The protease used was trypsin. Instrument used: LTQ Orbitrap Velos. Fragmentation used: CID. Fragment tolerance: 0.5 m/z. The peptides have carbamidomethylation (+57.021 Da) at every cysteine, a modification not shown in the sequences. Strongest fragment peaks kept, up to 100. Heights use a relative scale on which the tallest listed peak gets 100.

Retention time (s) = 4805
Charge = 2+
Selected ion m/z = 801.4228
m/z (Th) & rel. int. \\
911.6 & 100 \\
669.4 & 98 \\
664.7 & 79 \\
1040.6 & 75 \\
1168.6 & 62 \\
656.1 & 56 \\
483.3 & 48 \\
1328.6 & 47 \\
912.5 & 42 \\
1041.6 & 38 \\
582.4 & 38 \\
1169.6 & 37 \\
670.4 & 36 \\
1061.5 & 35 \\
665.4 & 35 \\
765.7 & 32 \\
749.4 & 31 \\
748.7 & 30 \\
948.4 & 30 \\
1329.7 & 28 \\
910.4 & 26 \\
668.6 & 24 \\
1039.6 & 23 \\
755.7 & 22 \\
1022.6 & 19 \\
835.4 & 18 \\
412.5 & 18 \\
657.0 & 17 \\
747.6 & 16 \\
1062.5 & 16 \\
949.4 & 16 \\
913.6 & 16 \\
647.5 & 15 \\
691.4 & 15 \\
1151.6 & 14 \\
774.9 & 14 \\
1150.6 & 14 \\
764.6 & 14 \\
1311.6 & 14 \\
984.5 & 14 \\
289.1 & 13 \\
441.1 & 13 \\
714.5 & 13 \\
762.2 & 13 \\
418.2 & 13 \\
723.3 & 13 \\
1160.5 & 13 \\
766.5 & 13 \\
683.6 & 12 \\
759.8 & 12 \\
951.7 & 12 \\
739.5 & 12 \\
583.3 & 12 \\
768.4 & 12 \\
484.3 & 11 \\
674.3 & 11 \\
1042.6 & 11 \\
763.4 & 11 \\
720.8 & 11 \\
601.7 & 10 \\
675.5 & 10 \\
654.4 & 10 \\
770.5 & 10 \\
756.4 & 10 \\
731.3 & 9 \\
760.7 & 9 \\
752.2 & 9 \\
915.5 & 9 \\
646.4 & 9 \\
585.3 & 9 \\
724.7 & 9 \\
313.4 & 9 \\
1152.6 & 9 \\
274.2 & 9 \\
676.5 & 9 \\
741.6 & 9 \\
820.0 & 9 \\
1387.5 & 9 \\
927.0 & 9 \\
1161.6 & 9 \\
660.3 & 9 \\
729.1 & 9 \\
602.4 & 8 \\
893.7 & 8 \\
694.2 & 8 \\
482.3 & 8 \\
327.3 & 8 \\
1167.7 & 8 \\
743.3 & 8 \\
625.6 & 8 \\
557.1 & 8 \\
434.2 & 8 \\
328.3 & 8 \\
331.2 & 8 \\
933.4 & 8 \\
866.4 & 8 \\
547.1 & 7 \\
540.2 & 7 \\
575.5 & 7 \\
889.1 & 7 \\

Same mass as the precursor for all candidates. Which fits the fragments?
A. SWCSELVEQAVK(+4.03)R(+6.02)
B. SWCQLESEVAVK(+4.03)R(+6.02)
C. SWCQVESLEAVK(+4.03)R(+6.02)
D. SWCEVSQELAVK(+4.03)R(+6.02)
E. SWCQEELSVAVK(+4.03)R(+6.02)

Answer E: SWCQEELSVAVK(+4.03)R(+6.02). The b and y ion matches total 10 for A, 12 for B, 10 for C, 11 for D and 16 for E.

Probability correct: 0.99
Fragment annotation:
- 483.3: y4
- 582.4: y5
- 669.4: y6
- 911.6: y8
- 1040.6: y9
- 1168.6: y10
- 1328.6: y11
- 664.7: y11++
- 274.2: b2
- 434.2: b3
- 933.4: b7
- 1022.6: y9-H2O
- 1150.6: y10-H2O
- 1151.6: y10-NH3
- 1311.6: y11-NH3
- 484.3: y4 isotope
- 583.3: y5 isotope
- 670.4: y6 isotope
- 912.5: y8 isotope
- 1041.6: y9 isotope
- 1152.6: y10-NH3 isotope
- 1169.6: y10 isotope
- 1329.7: y11 isotope